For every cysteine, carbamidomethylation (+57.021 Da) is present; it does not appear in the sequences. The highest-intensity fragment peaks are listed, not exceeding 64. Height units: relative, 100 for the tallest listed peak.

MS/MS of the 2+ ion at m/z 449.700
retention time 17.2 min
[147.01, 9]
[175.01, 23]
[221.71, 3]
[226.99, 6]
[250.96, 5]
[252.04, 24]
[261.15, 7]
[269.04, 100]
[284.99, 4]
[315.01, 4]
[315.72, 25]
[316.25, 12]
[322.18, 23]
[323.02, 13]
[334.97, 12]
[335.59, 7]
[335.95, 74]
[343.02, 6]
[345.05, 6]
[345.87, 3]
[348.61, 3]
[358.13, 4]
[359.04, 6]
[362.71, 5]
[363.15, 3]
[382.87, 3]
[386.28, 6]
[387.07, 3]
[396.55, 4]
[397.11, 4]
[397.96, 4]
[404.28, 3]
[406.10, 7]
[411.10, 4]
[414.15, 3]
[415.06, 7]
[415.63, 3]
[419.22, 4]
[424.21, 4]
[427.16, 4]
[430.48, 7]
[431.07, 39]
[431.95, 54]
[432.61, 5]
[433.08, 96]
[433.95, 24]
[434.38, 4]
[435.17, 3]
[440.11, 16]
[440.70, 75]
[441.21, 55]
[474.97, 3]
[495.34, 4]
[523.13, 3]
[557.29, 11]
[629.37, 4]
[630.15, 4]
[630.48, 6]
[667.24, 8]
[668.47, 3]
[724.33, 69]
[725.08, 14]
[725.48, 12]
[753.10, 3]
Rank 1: SSGGDAYNK
Confidence in the match: high, 99%
Matched intensity: 20%
Cleavages seen: 5 of 8
Neutral mass: 897.385 Da
Residues whose order the peaks leave open: G4-D5, N8-K9
Fragment matches:
[147.01, 9] (y1 or a2)
[175.01, 23] (b2)
[221.71, 3] (?)
[226.99, 6] (?)
[250.96, 5] (?)
[252.04, 24] (?)
[261.15, 7] (y2)
[269.04, 100] (?)
[284.99, 4] (?)
[315.01, 4] (?)
[315.72, 25] (?)
[316.25, 12] (?)
[322.18, 23] (?)
[323.02, 13] (?)
[334.97, 12] (?)
[335.59, 7] (?)
[335.95, 74] (?)
[343.02, 6] (?)
[345.05, 6] (?)
[345.87, 3] (?)
[348.61, 3] (?)
[358.13, 4] (?)
[359.04, 6] (?)
[362.71, 5] (?)
[363.15, 3] (?)
[382.87, 3] (?)
[386.28, 6] (?)
[387.07, 3] (?)
[396.55, 4] (?)
[397.11, 4] (?)
[397.96, 4] (?)
[404.28, 3] (?)
[406.10, 7] (?)
[411.10, 4] (?)
[414.15, 3] (?)
[415.06, 7] (?)
[415.63, 3] (?)
[419.22, 4] (?)
[424.21, 4] (y3)
[427.16, 4] (?)
[430.48, 7] (?)
[431.07, 39] (?)
[431.95, 54] (?)
[432.61, 5] (?)
[433.08, 96] (?)
[433.95, 24] (?)
[434.38, 4] (?)
[435.17, 3] (?)
[440.11, 16] (?)
[440.70, 75] (prec-H2O(2+))
[441.21, 55] (?)
[474.97, 3] (?)
[495.34, 4] (y4)
[523.13, 3] (?)
[557.29, 11] (?)
[629.37, 4] (?)
[630.15, 4] (?)
[630.48, 6] (?)
[667.24, 8] (y6)
[668.47, 3] (?)
[724.33, 69] (y7)
[725.08, 14] (?)
[725.48, 12] (?)
[753.10, 3] (?)

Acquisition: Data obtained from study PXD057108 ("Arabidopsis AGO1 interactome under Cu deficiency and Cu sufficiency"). The sample was prepared from Arabidopsis thaliana. Sample conditions: strain: Col-0; material: seedlings; time: 12 days growth; extract: Strep-Tactin affinity purification of TST-AGO1 complexes. Digestion of the proteins employed trypsin. Fragment spectra were generated by CID and measured on Orbitrap Fusion. Fragment m/z values are accurate only to about 0.5.